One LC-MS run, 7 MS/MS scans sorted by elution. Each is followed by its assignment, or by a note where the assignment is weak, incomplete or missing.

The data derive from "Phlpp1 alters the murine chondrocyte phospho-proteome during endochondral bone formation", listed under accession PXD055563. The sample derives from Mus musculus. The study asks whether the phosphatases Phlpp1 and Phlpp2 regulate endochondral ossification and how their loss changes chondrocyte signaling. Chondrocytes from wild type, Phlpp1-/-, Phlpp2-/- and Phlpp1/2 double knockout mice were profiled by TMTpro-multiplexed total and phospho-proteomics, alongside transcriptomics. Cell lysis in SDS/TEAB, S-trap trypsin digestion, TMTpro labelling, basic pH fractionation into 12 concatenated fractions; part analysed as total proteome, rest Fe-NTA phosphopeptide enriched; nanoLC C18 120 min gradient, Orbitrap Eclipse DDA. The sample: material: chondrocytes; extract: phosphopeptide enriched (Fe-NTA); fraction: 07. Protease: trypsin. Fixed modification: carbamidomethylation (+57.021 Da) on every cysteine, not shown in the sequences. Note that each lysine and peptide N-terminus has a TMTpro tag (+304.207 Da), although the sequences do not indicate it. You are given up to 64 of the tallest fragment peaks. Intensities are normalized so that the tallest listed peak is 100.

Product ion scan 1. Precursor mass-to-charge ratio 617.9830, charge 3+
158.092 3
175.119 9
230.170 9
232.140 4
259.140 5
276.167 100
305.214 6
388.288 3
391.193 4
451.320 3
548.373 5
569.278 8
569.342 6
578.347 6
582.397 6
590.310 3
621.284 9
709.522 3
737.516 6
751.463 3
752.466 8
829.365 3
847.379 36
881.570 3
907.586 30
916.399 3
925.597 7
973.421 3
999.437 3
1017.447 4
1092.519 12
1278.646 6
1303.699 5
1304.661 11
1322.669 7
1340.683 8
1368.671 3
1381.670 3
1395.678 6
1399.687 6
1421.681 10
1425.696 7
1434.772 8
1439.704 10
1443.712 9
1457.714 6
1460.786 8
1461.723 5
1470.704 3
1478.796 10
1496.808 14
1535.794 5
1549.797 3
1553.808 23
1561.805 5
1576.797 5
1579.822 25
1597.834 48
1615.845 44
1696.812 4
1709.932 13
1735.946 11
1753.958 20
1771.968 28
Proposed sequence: KTS(ph)PETEDTR 0.98
Assigned peaks: 158.092 -> y1-NH3; 175.119 -> y1; 259.140 -> y2-NH3; 276.167 -> y2; 305.214 -> tag ion; 391.193 -> y3; 621.284 -> y5; 709.522 -> a1; 737.516 -> b1; 829.365 -> y7-H2O; 847.379 -> y7; 907.586 -> b3-H3PO4; 916.399 -> y8-H3PO4; 1017.447 -> y9-H3PO4; 1478.796 -> b8-H3PO4

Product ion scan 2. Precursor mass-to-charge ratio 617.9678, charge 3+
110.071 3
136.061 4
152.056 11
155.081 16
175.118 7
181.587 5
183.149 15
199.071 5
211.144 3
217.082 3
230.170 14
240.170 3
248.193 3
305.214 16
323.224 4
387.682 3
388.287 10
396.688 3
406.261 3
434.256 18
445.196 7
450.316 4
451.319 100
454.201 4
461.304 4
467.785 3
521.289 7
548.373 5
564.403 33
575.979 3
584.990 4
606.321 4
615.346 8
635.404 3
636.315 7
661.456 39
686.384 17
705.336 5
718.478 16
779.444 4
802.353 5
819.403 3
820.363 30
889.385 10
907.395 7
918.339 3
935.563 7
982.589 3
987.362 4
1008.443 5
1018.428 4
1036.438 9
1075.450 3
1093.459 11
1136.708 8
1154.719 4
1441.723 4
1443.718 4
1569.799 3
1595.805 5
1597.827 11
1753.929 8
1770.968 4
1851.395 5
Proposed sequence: ESDS(ph)DSEGPIK 0.98
Assigned peaks: 155.081 -> int(GP); 183.149 -> int(PI-CO); 199.071 -> int(SE-H2O); 211.144 -> int(PI); 217.082 -> int(SE); 305.214 -> tag ion; 406.261 -> a1; 434.256 -> b1; 451.319 -> y1; 521.289 -> b2; 564.403 -> y2; 636.315 -> b3; 661.456 -> y3; 705.336 -> b4-H3PO4; 718.478 -> y4; 820.363 -> b5-H3PO4; 907.395 -> b6-H3PO4; 918.339 -> b5; 987.362 -> b6-H2O; 1036.438 -> b7-H3PO4; 1093.459 -> b8-H3PO4

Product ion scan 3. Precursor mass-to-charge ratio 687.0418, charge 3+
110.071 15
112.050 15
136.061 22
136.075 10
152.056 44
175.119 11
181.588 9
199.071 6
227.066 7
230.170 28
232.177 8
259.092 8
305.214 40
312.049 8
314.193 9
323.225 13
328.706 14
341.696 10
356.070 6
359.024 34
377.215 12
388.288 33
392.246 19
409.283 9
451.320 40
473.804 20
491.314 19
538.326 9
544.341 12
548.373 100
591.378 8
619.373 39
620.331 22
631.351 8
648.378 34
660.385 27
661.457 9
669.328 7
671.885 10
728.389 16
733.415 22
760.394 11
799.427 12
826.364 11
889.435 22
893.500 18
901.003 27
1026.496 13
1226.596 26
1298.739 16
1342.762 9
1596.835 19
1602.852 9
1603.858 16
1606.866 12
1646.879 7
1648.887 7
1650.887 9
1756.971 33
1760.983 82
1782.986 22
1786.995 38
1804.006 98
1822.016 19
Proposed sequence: SVQPTS(ph)EERIPK 0.65; else SVQPT(ph)SEERIPK 0.35
Same sequence; the site is what is uncertain.
Assigned peaks for the first candidate: 305.214 -> tag ion; 392.246 -> b1; 409.283 -> y4++; 451.320 -> y1; 473.804 -> y5++; 491.314 -> b2; 538.326 -> y6++; 548.373 -> y2; 591.378 -> a3; 619.373 -> b3; 661.457 -> y3; 671.885 -> y9-H3PO4++; 1342.762 -> y9-H3PO4

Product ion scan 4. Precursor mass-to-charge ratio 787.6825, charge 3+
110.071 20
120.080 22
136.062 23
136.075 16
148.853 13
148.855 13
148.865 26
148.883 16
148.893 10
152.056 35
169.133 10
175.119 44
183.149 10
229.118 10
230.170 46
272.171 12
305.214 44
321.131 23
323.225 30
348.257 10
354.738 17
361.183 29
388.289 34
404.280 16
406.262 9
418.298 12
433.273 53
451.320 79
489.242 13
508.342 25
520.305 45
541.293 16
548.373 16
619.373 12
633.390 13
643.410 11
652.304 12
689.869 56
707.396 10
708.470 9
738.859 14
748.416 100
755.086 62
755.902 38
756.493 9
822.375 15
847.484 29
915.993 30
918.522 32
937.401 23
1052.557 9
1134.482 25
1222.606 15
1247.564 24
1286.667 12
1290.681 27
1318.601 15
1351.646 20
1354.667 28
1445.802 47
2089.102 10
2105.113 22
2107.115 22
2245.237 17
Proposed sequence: SQIDVALS(ph)QDS(ph)TYQGER 0.65; else SQIDVALS(ph)QDST(ph)YQGER 0.35
Same sequence; the site is what is uncertain.
Assigned peaks for the first candidate: 136.075 -> Imm-Y; 175.119 -> y1; 305.214 -> tag ion; 361.183 -> y3; 489.242 -> y4; 520.305 -> b2; 633.390 -> b3; 652.304 -> y5; 748.416 -> b4; 822.375 -> y7-H3PO4; 847.484 -> b5; 918.522 -> b6; 937.401 -> y8-H3PO4

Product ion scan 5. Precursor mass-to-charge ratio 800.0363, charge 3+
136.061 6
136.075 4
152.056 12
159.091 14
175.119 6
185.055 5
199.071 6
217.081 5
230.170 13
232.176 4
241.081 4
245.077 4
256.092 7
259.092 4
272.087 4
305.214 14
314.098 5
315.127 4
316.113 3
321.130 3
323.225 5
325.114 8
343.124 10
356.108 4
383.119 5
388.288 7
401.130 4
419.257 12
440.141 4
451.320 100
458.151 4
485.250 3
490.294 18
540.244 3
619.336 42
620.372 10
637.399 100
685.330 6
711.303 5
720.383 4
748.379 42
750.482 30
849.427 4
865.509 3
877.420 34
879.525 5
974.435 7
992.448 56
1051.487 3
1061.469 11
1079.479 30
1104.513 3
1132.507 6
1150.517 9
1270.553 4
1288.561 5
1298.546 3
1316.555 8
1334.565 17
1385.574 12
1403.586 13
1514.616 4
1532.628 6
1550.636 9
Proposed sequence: NAEEEDSAS(ph)DSELWK 0.80; else NAEEEDSASDS(ph)ELWK 0.20
Same sequence; the site is what is uncertain.
Assigned peaks for the first candidate: 159.091 -> Imm-W; 199.071 -> int(SE-H2O); 217.081 -> int(SE); 241.081 -> int(EE-H2O); 245.077 -> int(ED); 259.092 -> int(EE); 305.214 -> tag ion; 419.257 -> b1; 451.320 -> y1; 490.294 -> b2; 619.336 -> b3; 620.372 -> y2-NH3; 637.399 -> y2; 720.383 -> a4; 748.379 -> b4; 750.482 -> y3; 849.427 -> a5; 877.420 -> b5; 879.525 -> y4; 974.435 -> b6-H2O; 992.448 -> b6; 1051.487 -> a7; 1061.469 -> b7-H2O; 1079.479 -> b7; 1132.507 -> b8-H2O; 1150.517 -> b8; 1334.565 -> b10-H3PO4; 1550.636 -> b12-H3PO4

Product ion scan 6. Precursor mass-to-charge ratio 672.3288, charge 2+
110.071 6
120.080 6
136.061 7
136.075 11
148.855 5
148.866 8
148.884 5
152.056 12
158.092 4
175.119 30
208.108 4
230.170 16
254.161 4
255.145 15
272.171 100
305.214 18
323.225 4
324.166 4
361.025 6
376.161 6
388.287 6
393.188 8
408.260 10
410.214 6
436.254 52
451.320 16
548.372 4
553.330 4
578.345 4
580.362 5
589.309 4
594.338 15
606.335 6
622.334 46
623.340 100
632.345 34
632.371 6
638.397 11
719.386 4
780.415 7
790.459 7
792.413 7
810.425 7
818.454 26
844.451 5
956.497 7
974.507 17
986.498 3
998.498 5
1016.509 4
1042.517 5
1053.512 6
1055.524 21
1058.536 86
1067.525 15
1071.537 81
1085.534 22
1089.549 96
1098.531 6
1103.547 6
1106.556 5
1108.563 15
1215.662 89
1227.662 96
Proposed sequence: MWPVSS(ph)PR 0.95
Assigned peaks: 158.092 -> y1-NH3; 175.119 -> y1; 254.161 -> y2-H2O; 255.145 -> y2-NH3; 272.171 -> y2; 305.214 -> tag ion; 408.260 -> a1; 436.254 -> b1; 594.338 -> a2; 622.334 -> b2; 623.340 -> precursor-H3PO4++; 719.386 -> b3; 790.459 -> a4; 810.425 -> y7-H3PO4; 818.454 -> b4; 974.507 -> b6-H3PO4

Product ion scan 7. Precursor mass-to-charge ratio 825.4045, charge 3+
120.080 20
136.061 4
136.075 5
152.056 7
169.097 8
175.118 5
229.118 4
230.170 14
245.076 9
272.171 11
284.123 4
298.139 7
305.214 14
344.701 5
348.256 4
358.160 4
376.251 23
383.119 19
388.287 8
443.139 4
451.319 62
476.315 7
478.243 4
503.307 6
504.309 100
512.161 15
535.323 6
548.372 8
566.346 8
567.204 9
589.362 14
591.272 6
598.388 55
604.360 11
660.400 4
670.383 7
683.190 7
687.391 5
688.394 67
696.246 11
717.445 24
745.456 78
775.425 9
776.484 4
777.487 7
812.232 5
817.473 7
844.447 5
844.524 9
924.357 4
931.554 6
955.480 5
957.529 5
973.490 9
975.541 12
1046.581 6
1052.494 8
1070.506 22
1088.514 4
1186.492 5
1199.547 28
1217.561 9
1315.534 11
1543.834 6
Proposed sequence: AQPSSS(ph)EDELDSVFFK 0.98
Assigned peaks: 120.080 -> Imm-F; 229.118 -> int(LD); 245.076 -> int(ED); 305.214 -> tag ion; 348.256 -> a1; 358.160 -> int(DEL); 376.251 -> b1; 451.319 -> y1; 476.315 -> a2; 504.309 -> b2; 598.388 -> y2; 660.400 -> a4; 670.383 -> b4-H2O; 683.190 -> int(PSSS(ph)ED); 688.394 -> b4; 745.456 -> y3; 775.425 -> b5; 844.447 -> b6-H3PO4; 844.524 -> y4; 931.554 -> y5; 973.490 -> b7-H3PO4; 1046.581 -> y6; 1088.514 -> b8-H3PO4; 1186.492 -> b8; 1217.561 -> b9-H3PO4; 1315.534 -> b9